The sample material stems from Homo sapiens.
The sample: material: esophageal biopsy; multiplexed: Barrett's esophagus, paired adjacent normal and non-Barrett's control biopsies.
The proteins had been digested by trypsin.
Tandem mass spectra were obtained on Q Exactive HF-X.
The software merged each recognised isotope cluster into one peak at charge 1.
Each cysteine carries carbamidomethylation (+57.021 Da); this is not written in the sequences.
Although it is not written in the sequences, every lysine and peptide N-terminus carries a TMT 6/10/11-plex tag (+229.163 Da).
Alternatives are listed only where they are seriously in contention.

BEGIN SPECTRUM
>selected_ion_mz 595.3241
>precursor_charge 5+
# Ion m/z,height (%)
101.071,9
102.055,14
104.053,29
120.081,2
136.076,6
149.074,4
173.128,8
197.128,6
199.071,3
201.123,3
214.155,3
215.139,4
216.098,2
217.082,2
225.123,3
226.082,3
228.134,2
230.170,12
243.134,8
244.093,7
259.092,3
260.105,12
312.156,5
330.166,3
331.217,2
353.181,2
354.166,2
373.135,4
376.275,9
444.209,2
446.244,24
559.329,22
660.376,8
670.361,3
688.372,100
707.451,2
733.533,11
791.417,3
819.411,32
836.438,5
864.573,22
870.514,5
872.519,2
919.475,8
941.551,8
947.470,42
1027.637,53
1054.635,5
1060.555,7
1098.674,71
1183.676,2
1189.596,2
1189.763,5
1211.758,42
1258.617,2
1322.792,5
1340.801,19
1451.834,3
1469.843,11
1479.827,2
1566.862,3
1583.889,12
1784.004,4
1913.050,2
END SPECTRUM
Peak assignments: 101.071 (Imm-Q), 102.055 (Imm-E), 104.053 (Imm-M), 136.076 (Imm-Y), 173.128 (internal-SL-CO), 199.071 (internal-ES-H2O), 201.123 (internal-SL), 215.139 (internal-LE-CO), 216.098 (internal-NE-CO), 217.082 (internal-ES), 225.123 (internal-LE-H2O), 226.082 (internal-NE-H2O), 228.134 (internal-LN), 230.170 (intact tag), 243.134 (internal-LE), 244.093 (internal-NE), 259.092 (internal-EE), 260.105 (internal-MQ), 312.156 (internal-IES-H2O), 330.166 (internal-IES), 331.217 (b1), 373.135 (internal-NEE), 376.275 (y1), 444.209 (internal-ESLN), 446.244 (b2), 559.329 (b3), 660.376 (a4), 670.361 (b4-H2O), 688.372 (b4), 733.533 (y2), 791.417 (a5), 819.411 (b5), 864.573 (y3), 919.475 (a6), 947.470 (b6), 1027.637 (y4), 1060.555 (b7), 1098.674 (y5), 1189.596 (b8), 1211.758 (y6), 1258.617 (b9-H2O), 1322.792 (y7-H2O), 1340.801 (y7), 1451.834 (y8-H2O), 1469.843 (y8), 1566.862 (y9-NH3), 1583.889 (y9), 1784.004 (y11), 1913.050 (y12)
Top candidate: TDLEMQIESLNEELAYMKK (very high)
Modified residues: only the fixed ones
Molecular formula: C122[13C]12H221N26[15N]3O41S2
Precursor mass error: -0.5 ppm
Backbone bonds with an ion: 17 of 18
Precursor neutral mass: 2971.584 Da